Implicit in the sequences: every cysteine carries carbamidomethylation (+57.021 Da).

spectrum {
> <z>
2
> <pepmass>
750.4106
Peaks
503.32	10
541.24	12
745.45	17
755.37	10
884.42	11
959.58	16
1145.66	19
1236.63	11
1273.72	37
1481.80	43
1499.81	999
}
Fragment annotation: 503.32 is y_5; 745.45 is y_7; 959.58 is y_8; 1145.66 is y_9; 1273.72 is y_10; 541.24 is b_4; 755.37 is b_5; 884.42 is b_6; 1236.63 is b_10-H2O; 1499.81 is prec
Assignment: PEQWK(+86.04)EIASVVK 0.40

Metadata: Sample species: Mus musculus. Recorded for this sample: material: kidney. The enzyme used for digestion was trypsin. Instrument used: timsTOF Pro. The software merged each recognised isotope cluster into one peak at charge 1.